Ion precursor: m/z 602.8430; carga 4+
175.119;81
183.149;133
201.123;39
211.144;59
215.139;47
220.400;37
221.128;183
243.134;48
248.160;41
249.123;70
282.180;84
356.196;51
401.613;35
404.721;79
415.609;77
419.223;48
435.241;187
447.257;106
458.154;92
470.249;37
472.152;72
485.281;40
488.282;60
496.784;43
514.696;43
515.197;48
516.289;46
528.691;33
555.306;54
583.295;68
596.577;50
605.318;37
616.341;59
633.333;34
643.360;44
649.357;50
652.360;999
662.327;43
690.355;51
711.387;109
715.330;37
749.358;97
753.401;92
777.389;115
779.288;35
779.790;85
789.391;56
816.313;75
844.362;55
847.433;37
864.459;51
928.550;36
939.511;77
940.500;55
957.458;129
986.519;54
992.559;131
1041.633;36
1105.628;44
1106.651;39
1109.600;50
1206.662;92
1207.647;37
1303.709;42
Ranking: {"KPPM(ox)LQPLALPPGLSVHQALER": "confident"}
PTMs: oxidation on M4 | Calculated monoisotopic mass: 2407.3410 Da | Matched intensity: 53% | Cleavages seen: 12 of 21 | Neutral mass: 2407.343 Da | Residues whose order the peaks leave open: K1-M4, L5-Q6, L8-A9, G13-L14, S15-V16, A19-E21
Interpreted peaks:
175.119;81 <y1>
183.149;133 <int(PL-CO)>
201.123;39 <int(LS)>
211.144;59 <int(PL)>
215.139;47 <int(LE-CO)>
220.400;37 <unassigned>
221.128;183 <unassigned>
243.134;48 <int(LE)>
248.160;41 <unassigned>
249.123;70 <unassigned>
282.180;84 <int(PLA)>
356.196;51 <b6++>
401.613;35 <unassigned>
404.721;79 <b7++>
415.609;77 <unassigned>
419.223;48 <unassigned>
435.241;187 <y12+++>
447.257;106 <unassigned>
458.154;92 <unassigned>
470.249;37 <b4>
472.152;72 <unassigned>
485.281;40 <unassigned>
488.282;60 <y4>
496.784;43 <b9++>
514.696;43 <unassigned>
515.197;48 <unassigned>
516.289;46 <unassigned>
528.691;33 <unassigned>
555.306;54 <y10++>
583.295;68 <unassigned>
596.577;50 <unassigned>
605.318;37 <unassigned>
616.341;59 <y5>
633.333;34 <unassigned>
643.360;44 <y12-H2O++>
649.357;50 <unassigned>
652.360;999 <y12++>
662.327;43 <unassigned>
690.355;51 <unassigned>
711.387;109 <b6>
715.330;37 <unassigned>
749.358;97 <unassigned>
753.401;92 <y6>
777.389;115 <unassigned>
779.288;35 <unassigned>
779.790;85 <unassigned>
789.391;56 <unassigned>
816.313;75 <unassigned>
844.362;55 <unassigned>
847.433;37 <unassigned>
864.459;51 <unassigned>
928.550;36 <unassigned>
939.511;77 <y8>
940.500;55 <unassigned>
957.458;129 <unassigned>
986.519;54 <unassigned>
992.559;131 <b9>
1041.633;36 <unassigned>
1105.628;44 <unassigned>
1106.651;39 <unassigned>
1109.600;50 <y10>
1206.662;92 <y11>
1207.647;37 <unassigned>
1303.709;42 <y12>

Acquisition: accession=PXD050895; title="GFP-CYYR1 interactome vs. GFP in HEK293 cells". Species of origin: Homo sapiens. The study asks which proteins interact with the previously uncharacterised protein CYYR1. HEK293 cells were transfected with GFP-CYYR1 or GFP alone, and lysates were purified on GFP-Trap resin and compared by label-free quantitative proteomics, with five biological replicates per condition. Conditions of this sample: strain: HEK293; material: cell lysate; extract: GFP-Trap affinity pull-down. The proteins underwent trypsin digestion. MS2 spectra: HCD, acquired on Q Exactive HF-X.